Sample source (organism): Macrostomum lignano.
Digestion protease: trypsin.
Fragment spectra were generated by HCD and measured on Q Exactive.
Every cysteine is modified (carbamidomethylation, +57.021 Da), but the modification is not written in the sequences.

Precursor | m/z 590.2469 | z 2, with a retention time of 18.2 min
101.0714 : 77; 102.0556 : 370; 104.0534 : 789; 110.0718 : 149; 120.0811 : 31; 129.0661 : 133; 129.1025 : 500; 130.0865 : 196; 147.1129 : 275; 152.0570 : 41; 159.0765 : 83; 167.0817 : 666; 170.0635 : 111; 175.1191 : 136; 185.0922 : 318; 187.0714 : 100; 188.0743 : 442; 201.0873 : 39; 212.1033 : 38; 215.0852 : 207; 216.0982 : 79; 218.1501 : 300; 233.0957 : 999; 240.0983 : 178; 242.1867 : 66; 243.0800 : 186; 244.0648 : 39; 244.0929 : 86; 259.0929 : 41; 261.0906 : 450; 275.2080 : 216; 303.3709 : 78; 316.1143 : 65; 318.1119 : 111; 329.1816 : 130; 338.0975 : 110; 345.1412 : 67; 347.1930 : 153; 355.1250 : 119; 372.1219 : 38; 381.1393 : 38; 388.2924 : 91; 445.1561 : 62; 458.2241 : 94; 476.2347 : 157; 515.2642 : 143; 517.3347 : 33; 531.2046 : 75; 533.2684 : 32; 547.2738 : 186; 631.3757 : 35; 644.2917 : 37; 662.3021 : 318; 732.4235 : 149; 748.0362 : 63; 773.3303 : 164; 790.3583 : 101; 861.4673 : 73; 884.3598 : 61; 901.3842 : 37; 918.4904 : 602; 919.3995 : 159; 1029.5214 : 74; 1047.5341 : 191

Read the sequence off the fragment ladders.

The precursor's neutral mass is 1178.479 Da, given m/z 590.2469 and charge 2+.

The y-ion series, read from the C-terminus, with a start of 19.018 (water plus a proton):
y1 147.1129: +128.0951 = K
y2 218.1501: +71.0372 = A
y3 347.1930: +129.0429 = E
y4 476.2347: +129.0417 = E
y5 547.2738: +71.0391 = A
y6 662.3021: +115.0283 = D
y7 790.3583: +128.0562 = Q
y8 919.3995: +129.0412 = E
Subtracting the last y ion from MH+: 260.09 = a mass that would fit E + M

What the steps support is <260.09>EQDAEEAK; they leave the rest open.

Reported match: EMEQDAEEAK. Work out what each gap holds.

EM weighs 260.083, for the gap of 260.09.
Total: 1178.476 Da calculated, 1178.479 Da from the precursor.

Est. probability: 0.99
Annotation: 101.0714 = Imm-Q, 102.0556 = a1, 104.0534 = Imm-M, 129.1025 = y1-H2O, 130.0865 = y1-NH3, 147.1129 = y1, 159.0765 = internal-DA-CO, 187.0714 = internal-DA, 201.0873 = internal-AE, 216.0982 = internal-QD-CO, 218.1501 = y2, 233.0957 = a2, 243.0800 = b2-H2O, 244.0929 = internal-QD, 259.0929 = internal-EE, 261.0906 = b2, 316.1143 = internal-DAE, 329.1816 = y3-H2O, 347.1930 = y3, 372.1219 = b3-H2O, 445.1561 = internal-DAEE, 458.2241 = y4-H2O, 476.2347 = y4, 547.2738 = y5, 644.2917 = y6-H2O, 662.3021 = y6, 773.3303 = y7-NH3, 790.3583 = y7, 901.3842 = y8-H2O, 919.3995 = y8
Apparently also in the isolation window: MEGETNELKK, 2+, precursor 589.79. Ions: 275.2080 = y2, 318.1119 = b3, 388.2924 = y3, 517.3347 = y4, 631.3757 = y5, 732.4235 = y6, 861.4673 = y7, 918.4904 = y8, 1047.5341 = y9